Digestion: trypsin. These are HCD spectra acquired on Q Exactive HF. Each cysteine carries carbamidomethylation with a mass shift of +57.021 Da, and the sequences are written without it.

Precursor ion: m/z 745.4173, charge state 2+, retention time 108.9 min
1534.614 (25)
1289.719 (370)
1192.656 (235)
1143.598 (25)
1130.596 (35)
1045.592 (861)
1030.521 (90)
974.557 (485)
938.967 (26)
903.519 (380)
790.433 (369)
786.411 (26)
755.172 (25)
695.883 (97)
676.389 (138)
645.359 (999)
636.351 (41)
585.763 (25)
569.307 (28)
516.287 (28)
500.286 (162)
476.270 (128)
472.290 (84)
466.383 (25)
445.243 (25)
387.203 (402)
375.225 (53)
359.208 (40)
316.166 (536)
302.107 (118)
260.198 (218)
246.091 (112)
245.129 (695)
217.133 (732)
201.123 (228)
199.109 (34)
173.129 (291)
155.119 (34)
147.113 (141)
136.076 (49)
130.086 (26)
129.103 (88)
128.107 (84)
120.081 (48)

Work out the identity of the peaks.
147.113  y1
260.198  y2
375.225  y3
476.270  y4
676.389  y6
790.433  y7
903.519  y8
974.557  y9
1045.592  y10
1192.656  y11
1289.719  y12
645.359  y12++
695.883  y13++
201.123  b2
445.243  b4
516.287  b5
129.103  y1-H2O
130.086  y1-NH3
387.203  y7-NH3++
636.351  y12-H2O++
569.307  b6-H2O
173.129  a2
199.109  TP internal
217.133  PF-CO internal
245.129  PF internal
316.166  PFA internal
500.286  PFAAI internal
120.081  immonium F

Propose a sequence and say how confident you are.
1) VTPFAAINSLTDLK, confident, 99%

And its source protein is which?
N5-carboxyaminoimidazole ribonucleotide synthase (purK, A0A3S6QN33, Liquorilactobacillus hordei), residues 159 to 172.

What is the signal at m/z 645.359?
Ion y12++ is the peak at m/z 645.359: the last 12 residues (PFAAINSLTDLK), charge 2+.

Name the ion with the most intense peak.
m/z: 645.359 | Ion: y12++ | Description: the last 12 residues (PFAAINSLTDLK), charge 2+

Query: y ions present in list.
y1, y2, y3, y4, y6, y7, y8, y9, y10, y11, y12 and y13.